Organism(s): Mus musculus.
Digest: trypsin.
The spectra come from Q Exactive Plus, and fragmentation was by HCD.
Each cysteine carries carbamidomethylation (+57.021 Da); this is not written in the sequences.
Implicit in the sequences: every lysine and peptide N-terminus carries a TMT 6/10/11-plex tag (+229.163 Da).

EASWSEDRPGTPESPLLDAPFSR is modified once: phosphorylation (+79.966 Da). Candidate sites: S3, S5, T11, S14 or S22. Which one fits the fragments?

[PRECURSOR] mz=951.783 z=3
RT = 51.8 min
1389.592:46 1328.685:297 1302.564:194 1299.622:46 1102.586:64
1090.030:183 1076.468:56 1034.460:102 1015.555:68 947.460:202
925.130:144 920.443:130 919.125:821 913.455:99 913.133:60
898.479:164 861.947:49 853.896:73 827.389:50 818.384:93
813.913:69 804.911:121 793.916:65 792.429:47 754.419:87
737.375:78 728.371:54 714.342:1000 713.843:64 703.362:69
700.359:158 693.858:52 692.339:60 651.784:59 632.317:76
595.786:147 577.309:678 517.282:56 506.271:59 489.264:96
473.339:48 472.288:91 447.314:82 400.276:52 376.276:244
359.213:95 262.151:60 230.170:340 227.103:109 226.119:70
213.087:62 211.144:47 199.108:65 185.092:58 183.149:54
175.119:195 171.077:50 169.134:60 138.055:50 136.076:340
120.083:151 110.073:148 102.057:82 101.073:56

The fragment evidence, y10 at 1102.586 and y12 at 1328.685, agrees with T11 but not with S14. b8²⁺ at 595.786 and b7 at 1034.460 can be explained by T11 but not by S5. Supporting ion data: b8²⁺ at 595.786, b4 at 703.362 and b7 at 1034.460. Fit: T11, not S3. Assigned site T11: EASWSEDRPGT[Phospho]PESPLLDAPFSR.

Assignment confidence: high, 99%
Peak annotations:
714.342	b11-H3PO4²⁺
919.125	precursor-H3PO4³⁺
577.309	y5
230.170	whole tag
1328.685	y12
175.119	y1
1090.030	b18-H3PO4²⁺
120.083	imm. F
595.786	b8²⁺
227.103	int(PE)
1034.460	b7
359.213	b1
703.362	b4
1015.555	y9
199.108	int(PE-CO)
1102.586	y10
692.339	y6
262.151	y2
506.271	y4
185.092	int(SP)
517.282	b3
183.149	int(PL-CO)
827.389	b13-H3PO4²⁺
211.144	int(PL)